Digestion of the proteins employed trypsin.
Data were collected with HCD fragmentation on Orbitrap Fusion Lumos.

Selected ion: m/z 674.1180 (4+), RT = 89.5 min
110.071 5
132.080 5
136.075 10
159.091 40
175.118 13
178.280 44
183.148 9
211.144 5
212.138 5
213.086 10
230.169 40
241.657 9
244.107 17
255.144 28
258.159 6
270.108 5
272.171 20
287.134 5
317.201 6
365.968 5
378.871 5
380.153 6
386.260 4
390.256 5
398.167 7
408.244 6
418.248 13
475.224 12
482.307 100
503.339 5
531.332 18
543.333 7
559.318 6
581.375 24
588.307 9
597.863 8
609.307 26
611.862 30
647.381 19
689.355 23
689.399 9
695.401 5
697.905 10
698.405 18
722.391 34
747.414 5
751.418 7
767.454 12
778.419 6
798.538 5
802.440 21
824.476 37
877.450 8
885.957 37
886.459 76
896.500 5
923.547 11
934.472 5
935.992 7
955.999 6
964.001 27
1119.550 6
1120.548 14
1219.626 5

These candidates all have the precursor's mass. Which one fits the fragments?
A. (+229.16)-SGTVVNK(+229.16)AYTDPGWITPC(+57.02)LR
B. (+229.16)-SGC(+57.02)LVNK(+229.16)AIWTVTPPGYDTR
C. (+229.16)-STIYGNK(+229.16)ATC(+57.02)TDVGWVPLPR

Candidate C, (+229.16)-STIYGNK(+229.16)ATC(+57.02)TDVGWVPLPR.

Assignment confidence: 99%
What each peak is:
136.075,Y immonium
159.091,W immonium
175.118,y1
183.148,internal-PL-CO
211.144,internal-PL
230.169,whole tag
241.657,y4++
244.107,internal-GW
255.144,y2-NH3
272.171,y2
317.201,b1
390.256,a2
418.248,b2
482.307,y4
503.339,a3
531.332,b3
581.375,y5
611.862,b7++
647.381,b8++
697.905,b9++
751.418,b5
767.454,y6
824.476,y7
877.450,b12-NH3++
885.957,b12++
886.459,b12++ 13C
923.547,y8
964.001,b14++